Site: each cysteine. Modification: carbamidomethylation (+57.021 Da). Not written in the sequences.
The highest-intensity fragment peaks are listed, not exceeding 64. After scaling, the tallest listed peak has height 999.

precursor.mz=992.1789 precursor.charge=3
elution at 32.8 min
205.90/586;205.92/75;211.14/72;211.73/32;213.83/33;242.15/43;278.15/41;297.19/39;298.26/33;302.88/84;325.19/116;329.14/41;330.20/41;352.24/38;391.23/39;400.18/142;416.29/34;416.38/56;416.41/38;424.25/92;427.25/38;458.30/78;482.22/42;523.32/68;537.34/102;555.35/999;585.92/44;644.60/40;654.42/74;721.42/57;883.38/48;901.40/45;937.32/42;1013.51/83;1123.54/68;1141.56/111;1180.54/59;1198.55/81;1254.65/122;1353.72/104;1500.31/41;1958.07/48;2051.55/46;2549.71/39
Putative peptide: AVNDVGESEPSLPLNVVIQDDEVPPTIK [0.90]
Modifications: none
Precursor error: -1.1 ppm
Cleavages seen: 10 of 27
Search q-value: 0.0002
Protein: Titin (Ttn, A2ASS6)
Species: Mus musculus
Ions assigned: 211.14 internal LP, 242.15 internal IQ, 325.19 internal PLN, 329.14 internal VND, 400.18 b4, 424.25 internal PLNV, 458.30 y4, 482.22 b5-NH3, 523.32 internal PLNVV, 537.34 y5-H2O, 555.35 y5, 654.42 y6, 883.38 b9-H2O, 901.40 b9, 1013.51 y9, 1141.56 y10, 1180.54 b12-H2O, 1198.55 b12, 1254.65 y11, 1353.72 y12

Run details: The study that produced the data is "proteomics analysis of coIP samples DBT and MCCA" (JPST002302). Sample source (organism): Mus musculus. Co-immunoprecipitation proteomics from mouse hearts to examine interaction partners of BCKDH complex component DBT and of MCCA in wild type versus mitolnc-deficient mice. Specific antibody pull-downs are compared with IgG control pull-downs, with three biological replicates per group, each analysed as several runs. The sample: genotype: wild type; treatment: anti-MCCA antibody pull-down. Digest: trypsin. Fragmentation by HCD; spectra measured on Q Exactive.